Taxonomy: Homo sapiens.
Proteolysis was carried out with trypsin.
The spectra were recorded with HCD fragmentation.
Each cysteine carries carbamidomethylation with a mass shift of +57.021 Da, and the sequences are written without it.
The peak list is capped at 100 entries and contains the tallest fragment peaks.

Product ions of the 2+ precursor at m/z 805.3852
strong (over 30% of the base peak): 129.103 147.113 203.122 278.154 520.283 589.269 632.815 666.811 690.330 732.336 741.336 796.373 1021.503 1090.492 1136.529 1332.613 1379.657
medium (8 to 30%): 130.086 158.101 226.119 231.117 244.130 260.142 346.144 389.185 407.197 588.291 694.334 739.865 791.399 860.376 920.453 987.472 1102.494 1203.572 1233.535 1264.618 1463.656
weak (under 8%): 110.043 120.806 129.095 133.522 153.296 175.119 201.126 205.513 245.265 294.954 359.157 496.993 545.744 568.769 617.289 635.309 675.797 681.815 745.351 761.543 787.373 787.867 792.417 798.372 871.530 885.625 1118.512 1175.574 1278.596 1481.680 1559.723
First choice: MVDKDTERDIEMK
Confidence: 99%
Other possibilities: none in contention
Monoisotopic mass: 1608.7487 Da | Matched intensity: 82% | Bonds covered: 11 of 12 | Order taken from the database: E7-R8
Marked peaks:
  129.103 y(1)-18
  130.086 y(1)-17
  147.113 y(1)
  203.122 a(2)
  231.117 b(2)
  244.130 internal DK
  260.142 y(2)-18
  278.154 y(2)
  346.144 b(3)
  359.157 internal DKD
  389.185 y(3)-18
  407.197 y(3)
  520.283 y(4)
  545.744 b(9)^2
  568.769 y(9)^2
  589.269 b(5)
  632.815 y(10)^2
  635.309 y(5)
  666.811 b(11)^2
  681.815 y(11)-17^2
  690.330 y(11)^2
  732.336 b(12)^2
  739.865 y(12)^2
  796.373 precursor-18^2
  920.453 y(7)
  1021.503 y(8)
  1090.492 b(9)
  1118.512 y(9)-18
  1136.529 y(9)
  1175.574 a(10)
  1203.572 b(10)
  1264.618 y(10)
  1332.613 b(11)
  1379.657 y(11)
  1463.656 b(12)